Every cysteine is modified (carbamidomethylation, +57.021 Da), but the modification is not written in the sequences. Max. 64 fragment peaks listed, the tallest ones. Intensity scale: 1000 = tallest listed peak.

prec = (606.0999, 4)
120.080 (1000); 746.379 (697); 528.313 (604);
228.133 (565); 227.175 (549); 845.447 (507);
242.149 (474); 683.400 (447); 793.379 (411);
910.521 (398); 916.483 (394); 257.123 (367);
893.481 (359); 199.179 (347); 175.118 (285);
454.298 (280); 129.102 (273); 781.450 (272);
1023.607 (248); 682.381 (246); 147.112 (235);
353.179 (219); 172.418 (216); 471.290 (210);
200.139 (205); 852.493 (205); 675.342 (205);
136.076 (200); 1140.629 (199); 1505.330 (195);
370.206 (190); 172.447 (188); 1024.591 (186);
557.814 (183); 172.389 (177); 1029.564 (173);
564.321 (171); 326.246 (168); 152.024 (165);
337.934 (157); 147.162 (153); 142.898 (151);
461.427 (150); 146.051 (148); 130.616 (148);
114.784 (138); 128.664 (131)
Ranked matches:
- ILVQQTLNILQQLAVAM(+15.99)GPNIK, probability 99%
Mods: oxidation on M17
Chemical formula: C108H189N29O31S
Intensity explained: 59%
Backbone bonds with an ion: 14 of 21
Organism: Homo sapiens
Precursor neutral mass: 2420.370 Da
Residues whose order the peaks leave open: Q5-T6, L7-N8, L10-Q12, P19-I21
Peak assignments:
120.080 (1000) <unassigned>; 746.379 (697) <y7>; 528.313 (604) <y5>;
228.133 (565) <int VQ>; 227.175 (549) <b2>; 845.447 (507) <y8>;
242.149 (474) <int LQ>; 683.400 (447) <b6>; 793.379 (411) <unassigned>;
910.521 (398) <b8>; 916.483 (394) <y9>; 257.123 (367) <int QQ>;
893.481 (359) <unassigned>; 199.179 (347) <a2>; 175.118 (285) <unassigned>;
454.298 (280) <b4>; 129.102 (273) <y1-H2O>; 781.450 (272) <y8-CH4SO>;
1023.607 (248) <b9>; 682.381 (246) <y7-CH4SO>; 147.112 (235) <y1>;
353.179 (219) <unassigned>; 172.418 (216) <unassigned>; 471.290 (210) <y4>;
200.139 (205) <int VQ-CO>; 852.493 (205) <unassigned>; 675.342 (205) <y6>;
136.076 (200) <unassigned>; 1140.629 (199) <unassigned>; 1505.330 (195) <unassigned>;
370.206 (190) <int LQQ>; 172.447 (188) <unassigned>; 1024.591 (186) <unassigned>;
557.814 (183) <unassigned>; 172.389 (177) <unassigned>; 1029.564 (173) <y10>;
564.321 (171) <unassigned>; 326.246 (168) <b3>; 152.024 (165) <unassigned>;
337.934 (157) <unassigned>; 147.162 (153) <unassigned>; 142.898 (151) <unassigned>;
461.427 (150) <unassigned>; 146.051 (148) <unassigned>; 130.616 (148) <unassigned>;
114.784 (138) <unassigned>; 128.664 (131) <unassigned>

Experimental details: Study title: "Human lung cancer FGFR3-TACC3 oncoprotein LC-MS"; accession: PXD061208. The sample derives from Homo sapiens. Sample conditions: strain: A549; material: cell lysate immunoprecipitate; extract: anti-FLAG immunoprecipitation. The sample was digested using trypsin. Fragment spectra were generated by HCD and measured on Orbitrap Exploris 480.